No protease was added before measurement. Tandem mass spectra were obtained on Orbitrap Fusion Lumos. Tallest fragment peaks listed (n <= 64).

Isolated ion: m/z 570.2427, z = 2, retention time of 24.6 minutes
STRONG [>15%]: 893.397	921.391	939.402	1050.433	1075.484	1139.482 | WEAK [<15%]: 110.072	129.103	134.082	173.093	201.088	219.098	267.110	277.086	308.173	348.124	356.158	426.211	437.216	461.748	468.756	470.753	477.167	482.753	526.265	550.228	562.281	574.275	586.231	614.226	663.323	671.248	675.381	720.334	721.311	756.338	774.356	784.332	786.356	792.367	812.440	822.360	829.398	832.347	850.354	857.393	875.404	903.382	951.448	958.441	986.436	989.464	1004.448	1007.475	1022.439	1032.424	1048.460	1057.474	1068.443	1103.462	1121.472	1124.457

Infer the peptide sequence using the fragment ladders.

With a charge of 2+, the precursor at m/z 570.2427 amounts to 1138.471 Da as a neutral molecule.

Starting from water plus a proton (19.018), the y series reads from the C-terminus:
y2 219.098: +200.080 = perhaps A + E, or C + P (order unknown)
y3 356.158: +137.060 = H
y5 526.265: +170.107 = perhaps A + V, or G + L/I (order unknown)
y6 663.323: +137.058 = H
y7 792.367: +129.044 = E
y8 939.402: +147.035 = M(+15.99)
y9 1068.443: +129.041 = E
Going from the last y ion to the whole peptide (MH+): 71.04 = A

b series (read from the N-terminus; start 1.007, a proton):
b2 201.088: +200.081 = perhaps A + E, or C + P (order unknown)
b3 348.124: +147.036 = M(+15.99)
b4 477.167: +129.043 = E
b5 614.226: +137.059 = H
b6 671.248: +57.022 = G
b7 784.332: +113.084 = L/I
b8 921.391: +137.059 = H
b9 1050.433: +129.042 = E
Beyond the last b ion, up to the whole peptide (MH+, less water): 71.03 = A

Assigned peptide AEM[Oxidation]EHGLHEA, theoretical mass 1138.471 Da. These steps cannot tell L from I.

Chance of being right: 0.99
Peaks accounted for: 110.072 = H immonium | 173.093 = a2 | 201.088 = b2 | 219.098 = y2 | 308.173 = internal-HGL | 348.124 = b3 | 356.158 = y3 | 437.216 = internal-EHGL | 477.167 = b4 | 526.265 = y5 | 550.228 = b5-CH4SO | 586.231 = a5 | 614.226 = b5 | 663.323 = y6 | 671.248 = b6 | 720.334 = b7-CH4SO | 756.338 = a7 | 774.356 = y7-H2O | 784.332 = b7 | 792.367 = y7 | 857.393 = b8-CH4SO | 875.404 = y8-CH4SO | 893.397 = a8 | 903.382 = b8-H2O | 921.391 = b8 | 939.402 = y8 | 986.436 = b9-CH4SO | 1004.448 = y9-CH4SO | 1022.439 = a9 | 1032.424 = b9-H2O | 1050.433 = b9 | 1068.443 = y9 | 1139.482 = prec